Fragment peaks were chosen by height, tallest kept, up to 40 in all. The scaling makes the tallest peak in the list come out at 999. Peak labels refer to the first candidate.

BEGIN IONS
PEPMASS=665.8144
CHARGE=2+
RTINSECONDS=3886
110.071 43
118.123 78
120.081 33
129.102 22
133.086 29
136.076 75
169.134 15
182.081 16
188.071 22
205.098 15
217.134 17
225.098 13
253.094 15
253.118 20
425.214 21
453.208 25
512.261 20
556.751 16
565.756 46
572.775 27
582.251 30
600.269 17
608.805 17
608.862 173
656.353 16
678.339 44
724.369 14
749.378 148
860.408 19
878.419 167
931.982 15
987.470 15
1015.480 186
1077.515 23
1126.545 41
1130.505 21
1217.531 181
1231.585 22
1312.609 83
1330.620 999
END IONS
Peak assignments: 110.071 = imm. H, 205.098 = y_1, 425.214 = b_8-18^2+, 453.208 = b_4, 512.261 = b_9^2+, 556.751 = y_9-18^2+, 565.756 = y_9^2+, 582.251 = b_5, 600.269 = y_10-18^2+, 678.339 = y_5, 749.378 = y_6, 860.408 = y_7-18, 878.419 = y_7, 1015.480 = y_8, 1126.545 = b_10, 1130.505 = y_9, 1217.531 = y_10, 1330.620 = parent
Putative IDs:
  ISDHEATLRCW 0.50
  LSDHEATLRCW 0.50
The sequence fits with Ile and with Leu.

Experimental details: Sample origin: Homo sapiens. Conditions of this sample: material: primary tumor tissue (colon); clinical group: colorectal adenocarcinoma; extract: HLA class I peptides (W6/32 immunoprecipitation). No protease was used to prepare these peptides. Instrument used: Orbitrap Ascend.